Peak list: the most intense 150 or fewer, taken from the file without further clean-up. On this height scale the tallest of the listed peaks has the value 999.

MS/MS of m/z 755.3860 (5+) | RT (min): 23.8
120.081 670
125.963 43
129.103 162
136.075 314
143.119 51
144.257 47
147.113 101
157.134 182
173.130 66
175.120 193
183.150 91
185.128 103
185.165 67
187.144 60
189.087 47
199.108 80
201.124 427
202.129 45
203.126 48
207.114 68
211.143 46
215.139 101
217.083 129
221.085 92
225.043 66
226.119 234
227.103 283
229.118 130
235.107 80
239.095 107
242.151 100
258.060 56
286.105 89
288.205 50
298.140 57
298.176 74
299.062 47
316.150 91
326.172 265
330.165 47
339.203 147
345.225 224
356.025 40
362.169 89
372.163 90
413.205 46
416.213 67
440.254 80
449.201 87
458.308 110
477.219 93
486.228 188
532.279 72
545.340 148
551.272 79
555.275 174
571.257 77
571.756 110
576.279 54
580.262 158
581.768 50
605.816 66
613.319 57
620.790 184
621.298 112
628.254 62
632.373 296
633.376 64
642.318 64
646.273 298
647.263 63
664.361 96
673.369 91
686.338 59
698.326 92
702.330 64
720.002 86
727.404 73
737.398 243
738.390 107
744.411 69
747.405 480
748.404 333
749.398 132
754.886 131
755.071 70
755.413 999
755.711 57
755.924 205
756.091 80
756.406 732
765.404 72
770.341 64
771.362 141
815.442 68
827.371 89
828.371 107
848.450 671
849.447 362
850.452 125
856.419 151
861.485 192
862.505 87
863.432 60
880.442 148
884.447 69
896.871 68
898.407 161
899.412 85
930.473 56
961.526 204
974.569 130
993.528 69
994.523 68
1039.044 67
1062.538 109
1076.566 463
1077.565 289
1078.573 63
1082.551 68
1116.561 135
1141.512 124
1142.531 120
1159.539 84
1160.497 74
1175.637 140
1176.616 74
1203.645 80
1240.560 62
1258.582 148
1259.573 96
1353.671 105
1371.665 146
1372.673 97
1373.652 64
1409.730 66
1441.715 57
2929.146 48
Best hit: DDKESAPISDTVIPEVPQLTDLSFVDITDSSIGLR - confident, 99%
Molecular formula: C164H266N40O61
Calculated mass: 3771.8942 Da
Precursor error: -0.2 ppm
Cleavages seen: 19 of 34
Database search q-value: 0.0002
Peak annotations:
120.08 F immonium
173.13 int IS-CO
175.12 y1+
183.15 int PI-CO
187.14 int LT-CO
189.09 int ES-CO
199.11 int PE-CO
201.12 int IS
202.13 int IS iso1
207.11 int SF-CO
211.14 int PI
215.14 int LT
217.08 int ES
226.12 int PQ
227.10 int PE
229.12 int EV
235.11 int SF
242.15 int QL
288.21 y2+
298.14 int ISD-H2O
298.18 int PIS
316.15 int ISD
326.17 int PEV
330.17 int LTD
339.20 int PQL
345.23 y3+
362.17 int FVD
372.16 b7++
413.21 int PISD
416.21 y8-NH3++
440.25 int PQLT
449.20 int SFVD
458.31 y4+
545.34 y5+
555.28 int PQLTD
571.26 b11-H2O++
571.76 b11-NH3++
580.26 b11++
613.32 int PISDTV
620.79 b12-H2O++
621.30 b12-H2O++ iso1
628.25 b6-H2O+
632.37 y6+
633.38 y6+ iso1
646.27 b6+
686.34 b13++
747.41 y7+
748.40 y7+ iso1
848.45 y8+
849.45 y8+ iso1
850.45 y8+ iso2
856.42 b8+
961.53 y9+
1039.04 y19++
1076.57 y10+
1077.57 y10+ iso1
1078.57 y10+ iso2
1141.51 b11-H2O+
1175.64 y11+
1240.56 b12-H2O+
1258.58 b12+
1353.67 b13-H2O+
1371.67 b13+
1372.67 b13+ iso1
1409.73 y13+

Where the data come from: The sample: strain: H9c2. Protease used: trypsin. Peptide fragmentation: HCD.